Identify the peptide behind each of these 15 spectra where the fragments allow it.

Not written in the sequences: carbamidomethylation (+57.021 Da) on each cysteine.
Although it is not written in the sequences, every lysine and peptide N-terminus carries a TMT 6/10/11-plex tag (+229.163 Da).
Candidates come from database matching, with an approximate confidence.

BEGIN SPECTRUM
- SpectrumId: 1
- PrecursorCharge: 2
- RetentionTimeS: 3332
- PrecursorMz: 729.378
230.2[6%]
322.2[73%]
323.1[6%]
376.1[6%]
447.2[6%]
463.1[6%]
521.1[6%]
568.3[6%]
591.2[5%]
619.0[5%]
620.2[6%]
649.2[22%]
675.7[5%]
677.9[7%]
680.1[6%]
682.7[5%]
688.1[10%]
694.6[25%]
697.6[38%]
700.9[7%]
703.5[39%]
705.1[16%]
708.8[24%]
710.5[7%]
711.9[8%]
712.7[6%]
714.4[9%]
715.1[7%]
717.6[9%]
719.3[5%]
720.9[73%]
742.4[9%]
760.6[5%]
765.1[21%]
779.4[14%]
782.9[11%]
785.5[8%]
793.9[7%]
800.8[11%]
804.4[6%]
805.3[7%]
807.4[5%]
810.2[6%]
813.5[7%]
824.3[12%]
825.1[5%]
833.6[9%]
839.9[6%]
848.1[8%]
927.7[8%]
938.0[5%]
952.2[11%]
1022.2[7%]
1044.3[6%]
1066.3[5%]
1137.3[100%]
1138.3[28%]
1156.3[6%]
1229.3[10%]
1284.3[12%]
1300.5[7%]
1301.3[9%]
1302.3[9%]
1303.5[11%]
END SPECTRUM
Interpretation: GQGFGQFGFQR
P(correct): 55%
Fragment matches: b6 804.4; a4 591.2

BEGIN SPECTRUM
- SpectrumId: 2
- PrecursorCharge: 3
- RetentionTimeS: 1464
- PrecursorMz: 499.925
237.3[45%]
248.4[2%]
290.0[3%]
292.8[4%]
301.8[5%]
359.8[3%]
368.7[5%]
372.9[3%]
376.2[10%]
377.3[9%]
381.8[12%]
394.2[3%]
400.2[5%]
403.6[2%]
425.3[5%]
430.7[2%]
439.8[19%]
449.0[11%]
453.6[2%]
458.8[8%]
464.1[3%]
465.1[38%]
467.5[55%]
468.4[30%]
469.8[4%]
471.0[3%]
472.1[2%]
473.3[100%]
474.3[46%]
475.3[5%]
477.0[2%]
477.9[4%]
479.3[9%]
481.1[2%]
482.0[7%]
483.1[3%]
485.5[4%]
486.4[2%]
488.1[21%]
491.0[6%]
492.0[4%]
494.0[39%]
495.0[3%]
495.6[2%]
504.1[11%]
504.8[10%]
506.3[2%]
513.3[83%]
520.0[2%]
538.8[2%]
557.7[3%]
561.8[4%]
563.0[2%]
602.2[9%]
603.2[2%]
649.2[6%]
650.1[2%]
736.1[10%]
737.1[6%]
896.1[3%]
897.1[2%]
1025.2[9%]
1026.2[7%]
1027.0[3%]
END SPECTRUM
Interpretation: SSSGTSCEPK
P(correct): 99%
Mods: only the fixed ones
Calculated mass: 1496.7547 Da
Matched intensity: 55%
Taxon: Mus musculus
Residues the ladder does not order: S1-S3, G4-T5
Fragment matches: y2 473.3; b8^2 513.3; y2^2 237.3; parent-H2O^3 494.0; b7-H2O^2 439.8; y4^2 381.8; b7^2 449.0; y7^2 or b8-H2O^2 504.1; y1 376.2; b6 736.1; b8 1025.2; y3 602.2; b8+i 1026.2; b3 491.0; b6+i 737.1; b5 649.2; y5^2 425.3; b6^2 368.7; b9^2 561.8; y3+i 603.2; b5+i 650.1

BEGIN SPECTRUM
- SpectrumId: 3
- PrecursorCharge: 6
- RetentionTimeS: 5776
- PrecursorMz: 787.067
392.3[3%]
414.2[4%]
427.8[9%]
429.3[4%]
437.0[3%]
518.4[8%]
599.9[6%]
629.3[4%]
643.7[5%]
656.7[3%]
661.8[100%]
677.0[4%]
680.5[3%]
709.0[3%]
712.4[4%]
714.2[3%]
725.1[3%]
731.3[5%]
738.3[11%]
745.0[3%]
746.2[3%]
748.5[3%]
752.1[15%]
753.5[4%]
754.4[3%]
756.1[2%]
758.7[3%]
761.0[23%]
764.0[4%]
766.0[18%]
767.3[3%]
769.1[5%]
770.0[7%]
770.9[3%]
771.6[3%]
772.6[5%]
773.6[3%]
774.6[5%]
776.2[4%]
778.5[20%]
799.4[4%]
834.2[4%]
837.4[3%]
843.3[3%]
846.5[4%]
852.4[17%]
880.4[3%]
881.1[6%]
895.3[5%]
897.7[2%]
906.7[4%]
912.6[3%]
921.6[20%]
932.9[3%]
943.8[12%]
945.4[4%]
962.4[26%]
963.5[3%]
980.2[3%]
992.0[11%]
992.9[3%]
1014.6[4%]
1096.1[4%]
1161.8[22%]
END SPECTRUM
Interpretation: AAEAAASAYYNPGNPHNVYMPTSQPPPPPYYPPEDKK
P(correct): 90%
Mods: only the fixed ones
Calculated mass: 4716.3567 Da
Matched intensity: 11%
Taxon: Mus musculus
Residues the ladder does not order: A1-Y9, Y10-Y19, P21-Q24, P26-K37
Fragment matches: b20^2 1161.8; y12^2 943.8; y13^2 992.0; b9^2 518.4; b19^2 1096.1

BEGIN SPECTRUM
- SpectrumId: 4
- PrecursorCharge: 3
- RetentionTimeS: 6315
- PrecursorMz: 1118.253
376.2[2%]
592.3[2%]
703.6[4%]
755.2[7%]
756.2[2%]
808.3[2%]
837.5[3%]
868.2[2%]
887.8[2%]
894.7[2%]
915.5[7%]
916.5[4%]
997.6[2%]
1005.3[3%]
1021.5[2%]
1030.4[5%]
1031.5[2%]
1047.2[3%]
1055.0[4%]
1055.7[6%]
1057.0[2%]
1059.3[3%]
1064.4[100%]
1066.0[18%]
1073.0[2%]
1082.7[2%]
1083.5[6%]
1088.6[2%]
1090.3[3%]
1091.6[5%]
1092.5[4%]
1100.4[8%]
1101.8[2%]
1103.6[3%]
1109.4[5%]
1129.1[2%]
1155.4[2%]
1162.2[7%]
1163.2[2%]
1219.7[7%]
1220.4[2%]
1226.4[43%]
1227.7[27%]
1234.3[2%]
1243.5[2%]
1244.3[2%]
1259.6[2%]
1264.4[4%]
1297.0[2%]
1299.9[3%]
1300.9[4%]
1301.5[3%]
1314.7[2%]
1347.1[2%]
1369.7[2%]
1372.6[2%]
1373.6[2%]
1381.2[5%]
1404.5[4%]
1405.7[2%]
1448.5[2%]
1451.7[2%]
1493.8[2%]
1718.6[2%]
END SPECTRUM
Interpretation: AEWADIDPVPQNDGPNPVVQIIYSEK
P(correct): 99%
Mods: only the fixed ones
Calculated mass: 3351.7393 Da
Matched intensity: 54%
Taxon: Mus musculus
Residues the ladder does not order: A1-I6, P8-V9, P10-Q11, N12-N16, P17-I21, S24-K26
Fragment matches: y17^2 1064.4; b9 1226.4; b6 915.5; y20^2 1219.7; y19^2 1162.2; y4 755.2; b23^2 1381.2; b7 1030.4; b6+i 916.5; y10 1404.5; y17-H2O^2 1055.0; y5 868.2; b11 1451.7; y10+i 1405.7; b7+i 1031.5; y4+i 756.2

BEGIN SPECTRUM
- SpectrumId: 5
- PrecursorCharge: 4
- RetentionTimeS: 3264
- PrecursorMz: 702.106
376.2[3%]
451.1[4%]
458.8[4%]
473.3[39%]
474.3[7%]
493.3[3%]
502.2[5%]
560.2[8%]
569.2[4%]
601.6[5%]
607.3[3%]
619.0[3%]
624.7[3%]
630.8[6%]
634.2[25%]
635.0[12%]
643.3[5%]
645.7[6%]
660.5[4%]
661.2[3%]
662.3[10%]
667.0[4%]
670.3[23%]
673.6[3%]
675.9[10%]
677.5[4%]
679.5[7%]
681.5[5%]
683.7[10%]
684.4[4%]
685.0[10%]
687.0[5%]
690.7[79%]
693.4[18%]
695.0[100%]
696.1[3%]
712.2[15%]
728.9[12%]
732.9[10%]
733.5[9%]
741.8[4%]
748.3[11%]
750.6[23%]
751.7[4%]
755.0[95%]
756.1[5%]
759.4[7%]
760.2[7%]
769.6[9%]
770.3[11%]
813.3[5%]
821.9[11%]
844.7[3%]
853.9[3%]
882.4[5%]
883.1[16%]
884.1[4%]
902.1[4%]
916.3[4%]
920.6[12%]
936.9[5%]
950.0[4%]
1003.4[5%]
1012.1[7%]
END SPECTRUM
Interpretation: LNSVCISCCNTPLCNGPRPK
P(correct): 99%
Mods: only the fixed ones
Calculated mass: 2804.3960 Da
Matched intensity: 27%
Taxon: Mus musculus
Residues the ladder does not order: L1-S3, C5-S7, C8-N10, P12-R18
Fragment matches: y17^3 755.0; y2 473.3; b11^2 770.3; y12^2 or y19^3 821.9; y10-H2O^2 675.9; y10^2 685.0; y11-H2O^2 732.9; y2+i 474.3; b4 643.3; y13^2 902.1; y1 376.2

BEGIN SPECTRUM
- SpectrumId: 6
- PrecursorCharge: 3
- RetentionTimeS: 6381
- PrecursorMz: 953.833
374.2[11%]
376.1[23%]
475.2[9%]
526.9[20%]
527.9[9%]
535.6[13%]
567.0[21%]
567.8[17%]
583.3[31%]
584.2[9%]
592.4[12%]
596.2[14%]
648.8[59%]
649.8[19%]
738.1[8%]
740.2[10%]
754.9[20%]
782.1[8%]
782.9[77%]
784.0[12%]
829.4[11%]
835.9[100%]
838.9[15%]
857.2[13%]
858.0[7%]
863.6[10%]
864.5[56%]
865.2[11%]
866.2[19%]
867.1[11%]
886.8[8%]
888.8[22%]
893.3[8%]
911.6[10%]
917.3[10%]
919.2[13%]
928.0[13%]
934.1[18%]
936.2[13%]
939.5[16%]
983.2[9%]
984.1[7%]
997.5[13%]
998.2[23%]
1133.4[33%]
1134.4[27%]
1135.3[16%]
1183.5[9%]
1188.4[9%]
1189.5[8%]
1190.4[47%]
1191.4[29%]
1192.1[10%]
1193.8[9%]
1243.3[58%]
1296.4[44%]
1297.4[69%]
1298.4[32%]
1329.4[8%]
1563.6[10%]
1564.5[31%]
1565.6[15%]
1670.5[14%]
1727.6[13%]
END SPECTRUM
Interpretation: CSCAFQSLLPLYGPAVEDFVK
P(correct): 90%
Mods: only the fixed ones
Calculated mass: 2858.4753 Da
Matched intensity: 44%
Taxon: Mus musculus
Residues the ladder does not order: C1-S2, C3-Q6, P10-Y12, P14-V16, E17-F19
Fragment matches: b12^2 835.9; y12^2 782.9; b9^2 648.8; y9 1190.4; b9 1296.4; y8 1133.4; y9+i 1191.4; y8+i 1134.4; y1 376.1; y8^2 567.0; y5 866.2; y13^2 838.9; b7^2 535.6; b16^2 997.5; y5+i 867.1; b13^2 863.6; y12 1563.6; y19^2 1192.1; y2 475.2; b6 983.2

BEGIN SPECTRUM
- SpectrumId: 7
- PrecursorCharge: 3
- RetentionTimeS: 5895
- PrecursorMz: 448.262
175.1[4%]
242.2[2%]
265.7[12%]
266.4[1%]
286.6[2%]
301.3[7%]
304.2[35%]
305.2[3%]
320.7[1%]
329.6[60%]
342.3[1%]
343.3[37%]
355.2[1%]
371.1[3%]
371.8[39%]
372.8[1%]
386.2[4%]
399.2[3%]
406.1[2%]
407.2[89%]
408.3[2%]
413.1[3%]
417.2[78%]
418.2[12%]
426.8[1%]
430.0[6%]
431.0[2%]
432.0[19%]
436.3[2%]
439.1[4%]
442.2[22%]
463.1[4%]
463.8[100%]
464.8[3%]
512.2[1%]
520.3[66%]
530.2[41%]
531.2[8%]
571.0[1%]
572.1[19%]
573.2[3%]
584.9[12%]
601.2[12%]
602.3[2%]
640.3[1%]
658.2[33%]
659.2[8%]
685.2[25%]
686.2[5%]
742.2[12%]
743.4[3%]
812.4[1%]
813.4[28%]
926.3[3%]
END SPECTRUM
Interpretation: MGPGIGAILER
P(correct): 99%
Mods: only the fixed ones
Calculated mass: 1341.7641 Da
Matched intensity: 91%
Taxon: Mus musculus
Residues the ladder does not order: M1-G2, P3-G4
Fragment matches: b8^2 463.8; b7^2 407.2; y3 417.2; b9^2 520.3; y6^2 329.6; y4 530.2; b6^2 371.8; b5^2 343.3; y2 304.2; y6 658.2; b7 813.4; b5 685.2; parent-H2O^3 442.2; b4 572.1; y5 601.2; b10^2 584.9; b6 742.2; y4^2 265.7; y6+i 659.2; y4+i 531.2; y5^2 301.3; b5+i 686.2; y9^2 463.1; y1 175.1; y7^2 386.2; b4+i 573.2; b8 926.3; b6+i 743.4; y5+i 602.3

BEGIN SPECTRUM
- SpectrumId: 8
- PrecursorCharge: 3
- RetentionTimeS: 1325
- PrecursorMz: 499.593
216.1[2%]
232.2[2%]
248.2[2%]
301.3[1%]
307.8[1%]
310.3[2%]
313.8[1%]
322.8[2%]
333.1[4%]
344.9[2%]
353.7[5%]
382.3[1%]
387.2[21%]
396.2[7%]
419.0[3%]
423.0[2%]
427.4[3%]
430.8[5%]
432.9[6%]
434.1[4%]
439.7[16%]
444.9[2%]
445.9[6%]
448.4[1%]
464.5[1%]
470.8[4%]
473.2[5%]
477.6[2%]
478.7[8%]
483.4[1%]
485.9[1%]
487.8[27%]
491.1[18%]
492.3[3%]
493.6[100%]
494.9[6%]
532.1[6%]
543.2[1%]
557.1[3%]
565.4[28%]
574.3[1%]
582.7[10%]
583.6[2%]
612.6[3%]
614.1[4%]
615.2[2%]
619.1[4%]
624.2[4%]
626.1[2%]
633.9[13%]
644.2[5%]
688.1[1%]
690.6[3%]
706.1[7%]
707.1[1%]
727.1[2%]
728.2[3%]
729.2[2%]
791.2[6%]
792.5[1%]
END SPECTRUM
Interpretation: AAGQSFSQGTTGR
P(correct): 99%
Mods: only the fixed ones
Calculated mass: 1495.7582 Da
Matched intensity: 56%
Taxon: Mus musculus
Residues the ladder does not order: A1-Q4, T11-R13
Fragment matches: parent-H2O^3 493.6; b6-H2O^2 387.2; y5 491.1; b7^2 439.7; b10^2 582.7; b6^2 396.2; y7 706.1; b9^2 532.1; b6 791.2; b5 644.2; y7^2 353.7; y5-H2O 473.2; y3 333.1; y6 619.1; b4 557.1; y5+i 492.3; y7+i 707.1

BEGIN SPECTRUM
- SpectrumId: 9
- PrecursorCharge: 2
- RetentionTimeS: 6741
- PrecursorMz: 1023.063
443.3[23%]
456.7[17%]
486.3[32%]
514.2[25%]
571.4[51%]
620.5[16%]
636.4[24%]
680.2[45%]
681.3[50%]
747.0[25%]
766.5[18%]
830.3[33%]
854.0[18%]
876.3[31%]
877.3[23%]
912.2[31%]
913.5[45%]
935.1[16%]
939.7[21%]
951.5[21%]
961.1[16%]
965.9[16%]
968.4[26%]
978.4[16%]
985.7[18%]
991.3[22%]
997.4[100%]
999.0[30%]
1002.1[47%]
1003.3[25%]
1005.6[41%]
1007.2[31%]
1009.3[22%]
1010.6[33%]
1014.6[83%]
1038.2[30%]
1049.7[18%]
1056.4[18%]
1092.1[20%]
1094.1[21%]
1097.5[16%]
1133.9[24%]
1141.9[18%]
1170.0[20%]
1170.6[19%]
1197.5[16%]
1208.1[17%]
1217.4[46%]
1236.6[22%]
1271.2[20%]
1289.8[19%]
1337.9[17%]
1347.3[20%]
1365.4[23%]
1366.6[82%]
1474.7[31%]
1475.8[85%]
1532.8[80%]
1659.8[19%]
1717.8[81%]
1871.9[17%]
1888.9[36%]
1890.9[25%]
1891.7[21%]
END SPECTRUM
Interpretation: VGGAGPPFLGSPVPFGGFR
P(correct): 90%
Mods: only the fixed ones
Calculated mass: 2044.1097 Da
Matched intensity: 17%
Taxon: Mus musculus
Residues the ladder does not order: V1-G2, P6-F8, L9-S11, P12-V13, P14-R19
Fragment matches: b5 571.4; y6 680.2; y17^2 830.3; y8 876.3; b8 912.2; y14 1474.7; b4 514.2; b13 1365.4; b3 443.3; y17 1659.8; y15^2 766.5

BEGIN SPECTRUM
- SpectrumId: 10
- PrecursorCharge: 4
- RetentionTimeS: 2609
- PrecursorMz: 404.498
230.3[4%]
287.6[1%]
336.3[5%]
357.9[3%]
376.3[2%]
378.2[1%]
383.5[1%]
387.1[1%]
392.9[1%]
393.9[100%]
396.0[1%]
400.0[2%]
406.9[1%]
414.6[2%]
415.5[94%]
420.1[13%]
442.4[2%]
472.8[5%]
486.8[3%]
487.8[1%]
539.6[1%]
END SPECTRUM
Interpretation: RLGDDPLSRK
P(correct): 90%
Mods: only the fixed ones
Calculated mass: 1613.9619 Da
Matched intensity: 85%
Taxon: Mus musculus
Residues the ladder does not order: R1-D4, P6-R9
Fragment matches: b5^2 393.9; y5^2 415.5; y6^2 472.8; b4^2 336.3; parent-H2O^4 400.0; y1 376.3

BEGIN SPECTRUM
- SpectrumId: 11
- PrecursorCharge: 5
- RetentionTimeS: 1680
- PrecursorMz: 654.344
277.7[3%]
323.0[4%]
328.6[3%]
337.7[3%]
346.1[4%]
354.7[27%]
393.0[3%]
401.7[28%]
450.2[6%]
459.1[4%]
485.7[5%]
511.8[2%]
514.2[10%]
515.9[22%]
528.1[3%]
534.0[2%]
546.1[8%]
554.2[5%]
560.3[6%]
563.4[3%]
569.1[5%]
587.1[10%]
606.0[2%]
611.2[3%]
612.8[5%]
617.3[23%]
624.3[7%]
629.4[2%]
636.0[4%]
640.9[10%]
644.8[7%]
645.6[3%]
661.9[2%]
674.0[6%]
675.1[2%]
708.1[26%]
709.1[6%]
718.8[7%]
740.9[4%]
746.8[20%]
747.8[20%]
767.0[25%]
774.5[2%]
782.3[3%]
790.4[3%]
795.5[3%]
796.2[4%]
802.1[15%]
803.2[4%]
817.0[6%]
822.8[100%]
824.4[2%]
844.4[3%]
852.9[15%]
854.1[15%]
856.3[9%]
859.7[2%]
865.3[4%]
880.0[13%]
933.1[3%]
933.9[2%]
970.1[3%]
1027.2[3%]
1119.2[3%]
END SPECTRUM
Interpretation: QTSQQPAGPPAQQRPPPQGGPPQPGPGPQR
P(correct): 90%
Mods: only the fixed ones
Calculated mass: 3266.6860 Da
Matched intensity: 53%
Taxon: Mus musculus
Residues the ladder does not order: Q1-T2, P6-G8, P9-R14, P15-G20, P21-Q23, G25-R30
Fragment matches: y25^3 822.8; b5^2 401.7; y7^2 354.7; y7 708.1; y10^2 515.9; y22^3 747.8; b5 802.1; b14^2 852.9; b8^2 514.2; b3 546.1; y7+i 709.1; b4 674.0; b5+i 803.2; b2 459.1; b3-H2O 528.1; y16^2 782.3; b8 1027.2; y6 611.2; b4+i 675.1

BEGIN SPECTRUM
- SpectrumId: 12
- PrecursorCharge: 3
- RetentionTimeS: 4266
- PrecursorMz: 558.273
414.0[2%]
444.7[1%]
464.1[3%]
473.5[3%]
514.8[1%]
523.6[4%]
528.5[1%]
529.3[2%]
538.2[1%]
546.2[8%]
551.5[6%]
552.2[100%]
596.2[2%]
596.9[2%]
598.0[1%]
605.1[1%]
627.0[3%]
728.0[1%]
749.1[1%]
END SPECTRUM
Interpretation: LTLEDSGTYECR
P(correct): 90%
Mods: only the fixed ones
Calculated mass: 1671.7977 Da
Matched intensity: 78%
Taxon: Mus musculus
Residues the ladder does not order: L1-T8, E10-R12
Fragment matches: parent-H2O^3 552.2; b8^2 523.6; y3 464.1; y4 627.0; b9-H2O^2 596.2

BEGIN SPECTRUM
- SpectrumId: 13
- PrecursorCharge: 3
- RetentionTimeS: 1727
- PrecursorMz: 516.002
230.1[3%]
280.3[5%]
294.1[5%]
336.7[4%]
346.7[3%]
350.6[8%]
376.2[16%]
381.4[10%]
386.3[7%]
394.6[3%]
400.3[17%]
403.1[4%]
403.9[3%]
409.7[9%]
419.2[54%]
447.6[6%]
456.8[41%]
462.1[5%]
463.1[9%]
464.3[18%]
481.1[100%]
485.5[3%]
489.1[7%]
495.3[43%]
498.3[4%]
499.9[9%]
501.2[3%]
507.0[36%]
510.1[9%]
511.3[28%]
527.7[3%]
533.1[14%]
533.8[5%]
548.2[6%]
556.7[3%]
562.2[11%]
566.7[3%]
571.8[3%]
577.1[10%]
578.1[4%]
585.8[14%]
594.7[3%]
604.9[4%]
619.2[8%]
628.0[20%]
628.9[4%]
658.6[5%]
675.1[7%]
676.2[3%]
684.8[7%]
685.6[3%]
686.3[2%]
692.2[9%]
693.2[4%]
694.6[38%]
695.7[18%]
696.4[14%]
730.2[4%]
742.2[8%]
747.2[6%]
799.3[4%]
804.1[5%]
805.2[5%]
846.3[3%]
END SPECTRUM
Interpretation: KIVQAGDK
P(correct): 90%
Mods: only the fixed ones
Calculated mass: 1544.9859 Da
Matched intensity: 15%
Taxon: Mus musculus
Residues the ladder does not order: K1-V3, G6-D7
Fragment matches: b4^2 464.3; b3^2 400.3; y1 376.2; b7^2 585.8; b7-H2O^2 577.1; b5^2 499.9; parent-H2O^3 510.1; y4 619.2; y3 548.2

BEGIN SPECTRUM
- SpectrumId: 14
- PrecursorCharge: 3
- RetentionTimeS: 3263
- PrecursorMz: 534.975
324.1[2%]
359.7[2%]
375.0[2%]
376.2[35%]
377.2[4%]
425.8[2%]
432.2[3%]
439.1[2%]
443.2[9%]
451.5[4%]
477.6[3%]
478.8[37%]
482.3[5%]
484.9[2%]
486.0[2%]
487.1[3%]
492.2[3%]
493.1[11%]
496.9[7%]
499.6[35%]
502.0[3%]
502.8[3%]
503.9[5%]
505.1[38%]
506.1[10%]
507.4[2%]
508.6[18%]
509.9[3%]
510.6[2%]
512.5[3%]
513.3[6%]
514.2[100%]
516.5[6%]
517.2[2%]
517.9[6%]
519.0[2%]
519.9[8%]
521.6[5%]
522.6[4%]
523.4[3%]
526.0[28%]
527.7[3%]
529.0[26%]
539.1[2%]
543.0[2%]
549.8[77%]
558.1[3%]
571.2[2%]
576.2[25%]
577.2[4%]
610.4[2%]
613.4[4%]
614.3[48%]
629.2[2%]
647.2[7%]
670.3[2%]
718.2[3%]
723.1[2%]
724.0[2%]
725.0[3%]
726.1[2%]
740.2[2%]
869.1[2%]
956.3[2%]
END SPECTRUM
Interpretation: TEPGTVAAAAEK
P(correct): 99%
Mods: only the fixed ones
Calculated mass: 1601.9030 Da
Matched intensity: 65%
Taxon: Mus musculus
Residues the ladder does not order: T1-A7
Fragment matches: b9^2 514.2; b10^2 549.8; b11^2 or b4 614.3; y2 505.1; b8^2 478.8; y1 376.2; parent-H2O^3 529.0; y3 576.2; y2+i 506.1; b7^2 443.2; y4 647.2; y1+i 377.2; y3+i 577.2; y5 718.2

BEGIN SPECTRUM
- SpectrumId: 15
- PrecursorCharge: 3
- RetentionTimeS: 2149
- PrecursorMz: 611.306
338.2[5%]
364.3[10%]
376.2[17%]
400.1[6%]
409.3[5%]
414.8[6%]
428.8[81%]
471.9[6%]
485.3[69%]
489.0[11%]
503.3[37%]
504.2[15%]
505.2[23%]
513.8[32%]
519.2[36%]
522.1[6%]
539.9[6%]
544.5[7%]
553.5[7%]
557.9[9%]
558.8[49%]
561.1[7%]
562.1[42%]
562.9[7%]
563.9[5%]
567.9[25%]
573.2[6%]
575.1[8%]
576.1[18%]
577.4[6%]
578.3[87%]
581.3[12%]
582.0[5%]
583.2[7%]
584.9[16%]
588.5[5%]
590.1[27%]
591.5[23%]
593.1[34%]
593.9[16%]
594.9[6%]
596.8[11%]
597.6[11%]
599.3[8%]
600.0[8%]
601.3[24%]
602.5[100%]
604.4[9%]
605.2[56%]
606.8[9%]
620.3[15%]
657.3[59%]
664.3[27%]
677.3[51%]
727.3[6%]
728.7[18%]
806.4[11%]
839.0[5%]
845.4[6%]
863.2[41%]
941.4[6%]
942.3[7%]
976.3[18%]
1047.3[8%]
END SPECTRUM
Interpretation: SSDAHELGEGDEK
P(correct): 99%
Mods: only the fixed ones
Calculated mass: 1830.9001 Da
Matched intensity: 52%
Taxon: Mus musculus
Residues the ladder does not order: S1-D3
Fragment matches: b9^2 578.3; b6^2 428.8; b7^2 485.3; y10^2 657.3; parent-H2O^3 605.2; y4 677.3; y6 863.2; b3 519.2; b8^2 513.8; b4 590.1; b11^2 664.3; y2 505.2; b12^2 728.7; y1 376.2; y3 620.3; y7^2 489.0; y5 806.4; b5^2 364.3; b10^2 606.8; b5 727.3

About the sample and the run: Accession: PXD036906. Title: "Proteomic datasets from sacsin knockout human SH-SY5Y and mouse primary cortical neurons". The material is from Mus musculus. Enzyme: trypsin. Which fragmentation method? CID. Fragment masses are of low resolution, good to about 0.5 m/z.